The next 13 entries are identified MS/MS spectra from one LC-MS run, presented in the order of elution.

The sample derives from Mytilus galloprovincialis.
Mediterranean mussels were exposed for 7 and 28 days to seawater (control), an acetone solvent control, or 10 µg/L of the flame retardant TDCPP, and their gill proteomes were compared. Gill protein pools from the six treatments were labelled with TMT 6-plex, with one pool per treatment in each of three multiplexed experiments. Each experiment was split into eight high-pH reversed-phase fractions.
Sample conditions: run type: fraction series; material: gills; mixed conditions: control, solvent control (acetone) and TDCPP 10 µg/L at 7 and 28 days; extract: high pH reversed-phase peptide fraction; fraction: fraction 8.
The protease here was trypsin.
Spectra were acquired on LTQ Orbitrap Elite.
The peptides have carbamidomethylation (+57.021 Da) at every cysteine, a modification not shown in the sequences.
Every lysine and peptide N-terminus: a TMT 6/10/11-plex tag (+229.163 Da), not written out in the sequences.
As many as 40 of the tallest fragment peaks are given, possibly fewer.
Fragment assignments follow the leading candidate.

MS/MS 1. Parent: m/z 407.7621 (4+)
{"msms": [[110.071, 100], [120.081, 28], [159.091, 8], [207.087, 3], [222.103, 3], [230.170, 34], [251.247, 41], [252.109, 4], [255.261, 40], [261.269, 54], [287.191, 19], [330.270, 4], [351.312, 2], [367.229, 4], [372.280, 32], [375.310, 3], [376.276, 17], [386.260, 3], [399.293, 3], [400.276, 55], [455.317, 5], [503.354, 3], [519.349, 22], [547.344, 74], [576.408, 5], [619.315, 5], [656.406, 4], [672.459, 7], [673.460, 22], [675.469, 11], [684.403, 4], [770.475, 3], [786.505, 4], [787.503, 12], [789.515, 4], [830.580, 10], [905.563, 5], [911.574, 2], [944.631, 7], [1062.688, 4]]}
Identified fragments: 376.276 [y1 +K] | 830.580 [y3 +PK] | 944.631 [y4 +N] | 287.191 [b1 +G] | 400.276 [b2 +I] | 547.344 [b3 +F] | 684.403 [b4 +H] | 372.280 [a2] | 519.349 [a3] | 656.406 [a4] | 252.109 [int. HN] | 455.317 [int. PK] | 110.071 [Imm-H] | 120.081 [Imm-F] | 230.170 [intact tag]
ID: GIFHNPKK (very strong)
Bonds covered: 6 of 7 | Source protein: Arginine kinase (MGAL_10B039074, A0A8B6G3L2) | Stretches of unproven order: P6-K7

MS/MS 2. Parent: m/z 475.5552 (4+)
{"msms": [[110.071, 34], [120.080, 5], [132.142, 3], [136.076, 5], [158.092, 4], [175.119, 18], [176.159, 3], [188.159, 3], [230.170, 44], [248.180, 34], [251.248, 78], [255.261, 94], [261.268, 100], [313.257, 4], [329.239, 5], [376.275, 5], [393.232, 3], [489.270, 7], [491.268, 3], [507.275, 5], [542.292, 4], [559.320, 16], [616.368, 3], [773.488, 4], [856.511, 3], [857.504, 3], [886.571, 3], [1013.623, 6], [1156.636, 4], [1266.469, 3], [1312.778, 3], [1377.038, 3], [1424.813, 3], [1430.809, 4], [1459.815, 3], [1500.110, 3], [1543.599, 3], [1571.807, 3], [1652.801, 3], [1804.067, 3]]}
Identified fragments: 175.119 [y1 +R] | 559.320 [y5] | 1013.623 [y7 +PK] | 1312.778 [y10 +GEL] | 773.488 [b3 +KGE] | 886.571 [b4 +L] | 158.092 [y1-NH3] | 542.292 [y5-NH3] | 230.170 [intact tag]
ID: KGELPKPSVTR (strong)
Bonds covered: 5 of 10 | Source protein: Sperm-associated antigen 16 protein (MGAL_10B035257, A0A8B6CBF6) | Stretches of unproven order: G2-E3, P5-K6, P7-T10

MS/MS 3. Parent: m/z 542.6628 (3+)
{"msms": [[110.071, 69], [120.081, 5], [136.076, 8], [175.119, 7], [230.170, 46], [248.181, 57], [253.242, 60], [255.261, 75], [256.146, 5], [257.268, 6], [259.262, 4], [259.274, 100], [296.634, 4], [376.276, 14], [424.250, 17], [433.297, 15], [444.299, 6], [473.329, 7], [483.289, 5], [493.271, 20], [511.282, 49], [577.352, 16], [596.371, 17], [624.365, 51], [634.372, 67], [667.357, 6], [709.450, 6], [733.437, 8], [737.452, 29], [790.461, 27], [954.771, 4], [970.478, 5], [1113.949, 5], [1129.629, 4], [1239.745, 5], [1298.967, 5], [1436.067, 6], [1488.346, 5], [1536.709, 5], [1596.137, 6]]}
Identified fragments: 376.276 [y1 +K] | 433.297 [y2 +G] | 577.352 [y4 +GS] | 634.372 [y5 +G] | 733.437 [y6 +V] | 790.461 [y7 +G] | 424.250 [b2 +GH] | 511.282 [b3 +S] | 256.146 [b3^2] | 624.365 [b4 +L] | 737.452 [b5 +L] | 493.271 [b3-H2O] | 483.289 [a3] | 596.371 [a4] | 110.071 [Imm-H] | 230.170 [intact tag]
ID: GHSLLVGVGGSGK (very strong)
Bonds covered: 10 of 12 | Source protein: Dynein heavy chain, axonemal (MGAL_10B085544, A0A8B6FT09) | Stretches of unproven order: G1-H2, G10-S11

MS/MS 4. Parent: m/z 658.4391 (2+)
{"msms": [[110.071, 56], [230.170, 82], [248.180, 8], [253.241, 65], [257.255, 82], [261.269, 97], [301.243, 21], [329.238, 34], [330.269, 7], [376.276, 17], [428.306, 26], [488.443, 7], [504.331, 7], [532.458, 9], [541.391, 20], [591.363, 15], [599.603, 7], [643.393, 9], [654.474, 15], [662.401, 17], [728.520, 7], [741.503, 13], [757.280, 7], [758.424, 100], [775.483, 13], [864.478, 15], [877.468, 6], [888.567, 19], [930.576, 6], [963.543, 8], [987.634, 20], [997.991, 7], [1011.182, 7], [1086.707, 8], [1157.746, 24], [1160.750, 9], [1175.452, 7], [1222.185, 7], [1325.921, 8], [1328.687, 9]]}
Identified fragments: 376.276 [y1 +K] | 504.331 [y2 +Q] | 662.401 [y4 +SA] | 775.483 [y5 +L] | 888.567 [y6 +I] | 987.634 [y7 +V] | 329.238 [b1 +V] | 428.306 [b2 +V] | 541.391 [b3 +I] | 654.474 [b4 +L] | 741.503 [b5 +S] | 301.243 [a1] | 230.170 [intact tag]
ID: VVILSAQK (very strong)
Bonds covered: 7 of 7 | Source protein: La-related protein 6 (MGAL_10B005213, A0A8B6E1W3) | Stretches of unproven order: none

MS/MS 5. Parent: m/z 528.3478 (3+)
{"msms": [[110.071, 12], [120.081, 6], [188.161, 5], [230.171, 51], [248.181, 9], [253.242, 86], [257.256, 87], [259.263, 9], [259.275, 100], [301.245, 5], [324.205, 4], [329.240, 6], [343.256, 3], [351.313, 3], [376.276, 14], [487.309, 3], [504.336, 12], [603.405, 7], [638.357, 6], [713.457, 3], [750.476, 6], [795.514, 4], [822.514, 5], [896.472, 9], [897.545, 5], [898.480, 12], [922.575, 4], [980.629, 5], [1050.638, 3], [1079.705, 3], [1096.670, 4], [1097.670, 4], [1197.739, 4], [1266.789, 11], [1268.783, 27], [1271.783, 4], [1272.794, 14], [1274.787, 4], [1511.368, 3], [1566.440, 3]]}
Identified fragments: 376.276 [y1 +K] | 504.336 [y2 +Q] | 603.405 [y3 +V] | 750.476 [y4 +F] | 897.545 [y5 +F] | 329.240 [b1 +V] | 980.629 [b4 +KFF] | 1079.705 [b5 +V] | 487.309 [y2-NH3] | 301.245 [a1] | 120.081 [Imm-F] | 230.171 [intact tag]
ID: VKFFVQK (strong)
Bonds covered: 6 of 6 | Stretches of unproven order: none

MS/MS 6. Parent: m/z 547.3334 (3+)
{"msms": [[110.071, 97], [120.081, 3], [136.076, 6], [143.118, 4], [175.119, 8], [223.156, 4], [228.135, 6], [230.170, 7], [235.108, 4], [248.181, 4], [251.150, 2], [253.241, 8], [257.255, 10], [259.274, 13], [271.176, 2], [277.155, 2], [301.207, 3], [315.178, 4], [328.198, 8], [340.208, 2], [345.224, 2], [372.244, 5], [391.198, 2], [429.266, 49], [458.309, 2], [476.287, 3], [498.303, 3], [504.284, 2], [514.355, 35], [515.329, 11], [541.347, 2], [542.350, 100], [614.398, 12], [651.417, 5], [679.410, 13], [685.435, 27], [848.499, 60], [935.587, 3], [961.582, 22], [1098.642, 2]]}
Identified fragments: 175.119 [y1 +R] | 345.224 [y3 +GL] | 458.309 [y4 +I] | 515.329 [y5 +G] | 614.398 [y6 +V] | 685.435 [y7 +A] | 848.499 [y8 +Y] | 961.582 [y9 +I] | 1098.642 [y10 +H] | 301.207 [b1 +A] | 372.244 [b2 +A] | 429.266 [b3 +G] | 542.350 [b4 +I] | 679.410 [b5 +H] | 340.208 [b5^2] | 271.176 [y2-NH3] | 328.198 [y3-NH3] | 498.303 [y5-NH3] | 514.355 [a4] | 651.417 [a5] | 223.156 [int. IH-CO] | 228.135 [int. AVG] | 235.108 [int. YA] | 251.150 [int. IH] | 277.155 [int. IY] | 391.198 [int. YAVG] | 110.071 [Imm-H] | 136.076 [Imm-Y] | 230.170 [intact tag]
ID: AAGIHIYAVGIGLR (very strong)
Bonds covered: 12 of 13 | Source protein: Collagen, type VI, alpha (MGAL_10B022863, A0A8B6H779) | Stretches of unproven order: G12-L13

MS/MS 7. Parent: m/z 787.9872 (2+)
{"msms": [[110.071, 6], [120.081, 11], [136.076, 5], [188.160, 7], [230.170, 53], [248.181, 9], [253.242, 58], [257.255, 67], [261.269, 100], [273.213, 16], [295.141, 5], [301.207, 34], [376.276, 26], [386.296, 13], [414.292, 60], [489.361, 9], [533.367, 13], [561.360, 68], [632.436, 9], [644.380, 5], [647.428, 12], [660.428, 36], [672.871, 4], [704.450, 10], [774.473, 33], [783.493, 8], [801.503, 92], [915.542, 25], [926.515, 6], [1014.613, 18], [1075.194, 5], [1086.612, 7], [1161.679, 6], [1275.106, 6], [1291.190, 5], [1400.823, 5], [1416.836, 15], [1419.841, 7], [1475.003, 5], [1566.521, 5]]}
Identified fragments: 376.276 [y1 +K] | 489.361 [y2 +I] | 647.428 [y4 +GT] | 704.450 [y5 +G] | 801.503 [y6 +P] | 915.542 [y7 +N] | 1014.613 [y8 +V] | 1161.679 [y9 +F] | 301.207 [b1 +A] | 414.292 [b2 +L] | 561.360 [b3 +F] | 660.428 [b4 +V] | 774.473 [b5 +N] | 1086.612 [b9] | 783.493 [y6-H2O] | 273.213 [a1] | 386.296 [a2] | 533.367 [a3] | 632.436 [a4] | 120.081 [Imm-F] | 230.170 [intact tag]
ID: ALFVNPGGTIK (very strong)
Bonds covered: 9 of 10 | Source protein: Integrin alpha 6 (MGAL_10B046847, A0A8B6EP64) | Stretches of unproven order: G8-T9

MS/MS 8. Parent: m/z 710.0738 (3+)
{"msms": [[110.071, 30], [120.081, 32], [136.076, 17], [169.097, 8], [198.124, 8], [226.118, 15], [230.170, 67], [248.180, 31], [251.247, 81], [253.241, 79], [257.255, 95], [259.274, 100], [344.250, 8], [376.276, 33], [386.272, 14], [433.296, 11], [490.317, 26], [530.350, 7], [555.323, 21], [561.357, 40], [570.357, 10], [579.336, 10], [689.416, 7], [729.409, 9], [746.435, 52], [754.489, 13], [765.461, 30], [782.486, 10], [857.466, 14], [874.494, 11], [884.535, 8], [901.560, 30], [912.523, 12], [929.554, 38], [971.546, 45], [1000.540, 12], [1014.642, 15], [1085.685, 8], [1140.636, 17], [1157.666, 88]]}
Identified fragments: 376.276 [y1 +K] | 490.317 [y2 +N] | 561.357 [y3 +A] | 689.416 [y4 +Q] | 746.435 [y5 +G] | 874.494 [y6 +Q] | 971.546 [y7 +P] | 386.272 [b1 +R] | 782.486 [b4 +WPL] | 929.554 [b5 +F] | 1157.666 [b7 +ID] | 579.336 [b7^2] | 729.409 [y5-NH3] | 857.466 [y6-NH3] | 555.323 [b2-NH3] | 765.461 [b4-NH3] | 912.523 [b5-NH3] | 1140.636 [b7-NH3] | 754.489 [a4] | 901.560 [a5] | 198.124 [int. PQ-CO] | 226.118 [int. PQ] | 120.081 [Imm-F] | 230.170 [intact tag]
ID: RWPLFIDPQGQANK (very strong)
Bonds covered: 10 of 13 | Source protein: Dynein heavy chain, axonemal (MGAL_10B022464, A0A8B6CV28) | Stretches of unproven order: W2-L4, I6-D7

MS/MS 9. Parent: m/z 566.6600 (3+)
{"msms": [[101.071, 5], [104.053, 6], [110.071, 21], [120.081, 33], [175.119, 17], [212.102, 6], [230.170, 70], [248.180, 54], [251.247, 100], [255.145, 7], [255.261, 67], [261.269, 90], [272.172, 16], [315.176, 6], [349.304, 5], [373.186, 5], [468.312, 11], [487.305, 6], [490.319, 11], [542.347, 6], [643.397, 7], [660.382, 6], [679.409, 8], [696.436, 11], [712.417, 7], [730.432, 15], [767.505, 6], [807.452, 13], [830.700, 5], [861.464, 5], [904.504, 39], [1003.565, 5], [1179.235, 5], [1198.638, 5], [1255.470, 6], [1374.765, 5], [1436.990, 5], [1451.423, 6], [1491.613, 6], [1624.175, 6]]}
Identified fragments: 490.319 [y2 +NK] | 542.347 [b3 +VVN] | 643.397 [b4 +T] | 730.432 [b5 +S] | 861.464 [b6 +M] | 712.417 [b5-H2O] | 104.053 [Imm-M] | 120.081 [Imm-F] | 230.170 [intact tag]
ID: VVNTSMFSINK (strong)
Bonds covered: 5 of 10 | Source protein: Calpain-5 (MGAL_10B035565, A0A8B6C5I5) | Stretches of unproven order: V1-N3, F7-I9, N10-K11

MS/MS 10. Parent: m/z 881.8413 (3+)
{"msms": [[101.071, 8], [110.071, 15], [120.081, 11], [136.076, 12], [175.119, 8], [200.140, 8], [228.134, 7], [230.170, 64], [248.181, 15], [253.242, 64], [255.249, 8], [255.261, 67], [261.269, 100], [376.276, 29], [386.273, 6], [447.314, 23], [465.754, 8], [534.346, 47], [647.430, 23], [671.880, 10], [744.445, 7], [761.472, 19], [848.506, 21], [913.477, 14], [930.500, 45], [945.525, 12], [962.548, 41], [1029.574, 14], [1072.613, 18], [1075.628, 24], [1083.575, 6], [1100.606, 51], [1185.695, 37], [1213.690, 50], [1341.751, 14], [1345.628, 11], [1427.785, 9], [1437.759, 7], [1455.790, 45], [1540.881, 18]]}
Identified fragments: 376.276 [y1 +K] | 447.314 [y2 +A] | 534.346 [y3 +S] | 647.430 [y4 +L] | 761.472 [y5 +N] | 848.506 [y6 +S] | 962.548 [y7 +N] | 1075.628 [y8 +L] | 386.273 [b1 +R] | 930.500 [b6] | 465.754 [b6^2] | 1029.574 [b7 +V] | 1100.606 [b8 +A] | 1213.690 [b9 +L] | 1341.751 [b10 +Q] | 1455.790 [b11 +N] | 945.525 [y7-NH3] | 913.477 [b6-NH3] | 1083.575 [b8-NH3] | 1072.613 [a8] | 1185.695 [a9] | 200.140 [int. NL-CO] | 228.134 [int. NL] | 101.071 [Imm-Q] | 120.081 [Imm-F] | 230.170 [intact tag]
ID: RNPFADVALQNLLNSNLSAK (very strong)
Bonds covered: 15 of 19 | Source protein: EDR1/CTR1/ARMC3-like peptidase-like domain-containing protein (MGAL_10B053277, A0A8B6FWK6) | Stretches of unproven order: N2-D6

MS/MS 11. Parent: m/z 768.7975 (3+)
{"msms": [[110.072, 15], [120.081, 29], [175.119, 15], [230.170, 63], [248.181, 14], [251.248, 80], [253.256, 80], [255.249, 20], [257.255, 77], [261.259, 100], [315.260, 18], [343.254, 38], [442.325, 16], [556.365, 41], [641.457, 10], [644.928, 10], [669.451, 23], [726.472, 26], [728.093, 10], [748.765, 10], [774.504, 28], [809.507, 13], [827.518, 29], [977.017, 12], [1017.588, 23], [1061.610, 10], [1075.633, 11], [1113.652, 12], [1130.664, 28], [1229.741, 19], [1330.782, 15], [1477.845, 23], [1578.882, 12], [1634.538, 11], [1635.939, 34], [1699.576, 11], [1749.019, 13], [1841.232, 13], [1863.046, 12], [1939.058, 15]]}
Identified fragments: 175.119 [y1 +R] | 774.504 [y4 +KLE] | 1017.588 [y6 +QD] | 1130.664 [y7 +L] | 1229.741 [y8 +V] | 1330.782 [y9 +T] | 1477.845 [y10 +F] | 1578.882 [y11 +T] | 1635.939 [y12 +G] | 1749.019 [y13 +I] | 1863.046 [y14 +N] | 343.254 [b1 +L] | 442.325 [b2 +V] | 556.365 [b3 +N] | 669.451 [b4 +I] | 726.472 [b5 +G] | 827.518 [b6 +T] | 1075.633 [b8 +FT] | 1113.652 [y7-NH3] | 809.507 [b6-H2O] | 315.260 [a1] | 641.457 [a4] | 120.081 [Imm-F] | 230.170 [intact tag]
ID: LVNIGTFTVLQDKLER (very strong)
Bonds covered: 12 of 15 | Source protein: Mitochondria-eating protein (MGAL_10B062351, A0A8B6E895) | Stretches of unproven order: Q11-D12, K13-E15

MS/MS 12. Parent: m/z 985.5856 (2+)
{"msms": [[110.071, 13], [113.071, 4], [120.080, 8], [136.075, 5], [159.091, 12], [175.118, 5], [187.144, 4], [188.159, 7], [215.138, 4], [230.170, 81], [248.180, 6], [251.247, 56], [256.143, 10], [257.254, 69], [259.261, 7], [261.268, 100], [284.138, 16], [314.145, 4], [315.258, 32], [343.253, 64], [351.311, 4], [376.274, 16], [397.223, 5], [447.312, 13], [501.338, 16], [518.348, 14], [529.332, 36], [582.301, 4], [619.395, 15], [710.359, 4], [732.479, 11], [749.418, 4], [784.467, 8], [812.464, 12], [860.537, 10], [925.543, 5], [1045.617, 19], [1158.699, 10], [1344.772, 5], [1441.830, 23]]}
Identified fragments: 376.274 [y1 +K] | 447.312 [y2 +A] | 518.348 [y3 +A] | 619.395 [y4 +T] | 732.479 [y5 +L] | 860.537 [y6 +Q] | 1045.617 [y8 +GQ] | 1158.699 [y9 +L] | 1344.772 [y10 +W] | 1441.830 [y11 +P] | 343.253 [b1 +L] | 529.332 [b2 +W] | 812.464 [b4 +PW] | 925.543 [b5 +L] | 315.258 [a1] | 501.338 [a2] | 784.467 [a4] | 187.144 [int. LT-CO] | 215.138 [int. LT] | 256.143 [int. WP-CO] | 284.138 [int. WP] | 314.145 [int. GQQ] | 397.223 [int. PWL] | 582.301 [int. PWLGQ] | 710.359 [int. PWLGQQ] | 159.091 [Imm-W] | 230.170 [intact tag]
ID: LWPWLGQQLTAAK (very strong)
Bonds covered: 11 of 12 | Source protein: Thiaminase-2/PQQC domain-containing protein (MGAL_10B065752, A0A8B6EB99) | Stretches of unproven order: G6-Q7

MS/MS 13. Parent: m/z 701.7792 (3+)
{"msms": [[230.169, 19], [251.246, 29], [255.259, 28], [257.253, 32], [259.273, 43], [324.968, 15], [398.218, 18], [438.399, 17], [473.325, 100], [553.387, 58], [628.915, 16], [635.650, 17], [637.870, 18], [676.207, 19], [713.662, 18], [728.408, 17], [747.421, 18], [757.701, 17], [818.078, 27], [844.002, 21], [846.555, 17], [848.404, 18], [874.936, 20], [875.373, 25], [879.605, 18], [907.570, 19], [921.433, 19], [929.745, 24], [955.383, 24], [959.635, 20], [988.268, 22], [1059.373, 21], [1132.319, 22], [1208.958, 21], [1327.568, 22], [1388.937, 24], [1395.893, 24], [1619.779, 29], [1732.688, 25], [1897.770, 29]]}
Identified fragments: 473.325 [y2 +PK] | 553.387 [b3 +LPL] | 846.555 [b6 +PPV] | 959.635 [b7 +L] | 728.408 [y5-H2O] | 230.169 [intact tag]
ID: LPLPPVLLATLGTDPK (strong)
Bonds covered: 4 of 15 | Source protein: Cytosolic nonspecific dipeptidase (MGAL_10B086191, A0A8B6FDT4) | Stretches of unproven order: L1-L3, P4-V6, L8-D14, P15-K16